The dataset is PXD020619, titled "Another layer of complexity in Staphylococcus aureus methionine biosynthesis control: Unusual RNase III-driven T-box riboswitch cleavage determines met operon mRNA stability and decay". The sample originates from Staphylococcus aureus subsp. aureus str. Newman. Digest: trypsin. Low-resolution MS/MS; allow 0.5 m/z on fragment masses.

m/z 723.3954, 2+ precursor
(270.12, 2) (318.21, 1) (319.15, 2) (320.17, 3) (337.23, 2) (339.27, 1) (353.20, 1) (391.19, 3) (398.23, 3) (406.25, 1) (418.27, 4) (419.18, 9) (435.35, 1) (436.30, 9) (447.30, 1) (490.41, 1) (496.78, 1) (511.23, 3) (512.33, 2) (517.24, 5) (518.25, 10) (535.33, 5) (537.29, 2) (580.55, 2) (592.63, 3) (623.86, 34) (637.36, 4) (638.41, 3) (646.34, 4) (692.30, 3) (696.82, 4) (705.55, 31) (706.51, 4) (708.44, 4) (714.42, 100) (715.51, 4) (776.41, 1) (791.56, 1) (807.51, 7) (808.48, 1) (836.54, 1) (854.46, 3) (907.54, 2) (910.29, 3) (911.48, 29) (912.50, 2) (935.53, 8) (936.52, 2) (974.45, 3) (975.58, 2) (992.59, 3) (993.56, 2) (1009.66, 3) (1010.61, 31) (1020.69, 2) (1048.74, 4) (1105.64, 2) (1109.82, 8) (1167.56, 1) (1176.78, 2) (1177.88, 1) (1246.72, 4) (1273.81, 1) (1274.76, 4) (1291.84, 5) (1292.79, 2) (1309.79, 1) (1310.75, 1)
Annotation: [(339.27, "y3+ +AIK(+8)"), (537.29, "y5+ +TP"), (638.41, "y6+ +T"), (854.46, "y8+ +ES"), (911.48, "y9+ +G"), (1010.61, "y10+ +V"), (1109.82, "y11+ +V"), (1246.72, "y12+ +H"), (623.86, "y12++"), (337.23, "b3+ +QAH"), (535.33, "b5+ +VV"), (1291.84, "b13+"), (708.44, "y7-NH3+"), (319.15, "b3-H2O+"), (320.17, "b3-NH3+"), (418.27, "b4-H2O+"), (419.18, "b4-NH3+"), (517.24, "b5-H2O+"), (518.25, "b5-NH3+"), (1274.76, "b13-NH3+"), (436.30, "b4+ or y4+"), (714.42, "p-H2O++"), (912.50, "y9+ iso1"), (1292.79, "b13+ iso1")]
Putative peptide: QAHVVGESTTPAIK(+8)
Match confidence: 99%
Mass error: -0.2 ppm | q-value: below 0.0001 | Protein match: Uncharacterized protein (NWMN_0534, A0A0H3KB62) | Residues: 64-77 | Organism: Staphylococcus aureus | Neutral mass: 1444.776 Da | Order not fixed by the main ion series: Q1-A2, E7-S8, T10-P11, A12-I13